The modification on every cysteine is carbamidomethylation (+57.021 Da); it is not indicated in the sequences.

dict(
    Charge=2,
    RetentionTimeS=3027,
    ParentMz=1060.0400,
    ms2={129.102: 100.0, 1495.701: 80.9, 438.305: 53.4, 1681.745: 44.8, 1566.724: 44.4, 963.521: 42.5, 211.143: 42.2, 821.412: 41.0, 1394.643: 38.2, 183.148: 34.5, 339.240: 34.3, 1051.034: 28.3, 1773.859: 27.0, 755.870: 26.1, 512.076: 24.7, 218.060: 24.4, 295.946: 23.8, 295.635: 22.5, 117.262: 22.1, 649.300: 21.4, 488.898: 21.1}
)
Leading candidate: [Delta:H(2)C(2)]-LAKVDATEESDLAQQYGVR
Posterior probability: 40%
Ion assignments:
- 1495.701: y13+
- 438.305: b4+
- 1681.745: y15+
- 1566.724: y14+
- 211.143: b2+
- 821.412: y7+
- 1394.643: y12+
- 183.148: a2+
- 339.240: b3+
- 1051.034: precursor-H2O++

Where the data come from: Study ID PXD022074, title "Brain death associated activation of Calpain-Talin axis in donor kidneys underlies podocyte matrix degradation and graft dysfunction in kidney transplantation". Sample: Homo sapiens. Sample details: run type: fraction series; material: kidney cortex biopsy, pooled; fraction: gel slice 12. The proteins had been digested by trypsin. Spectrometer: Q Exactive HF.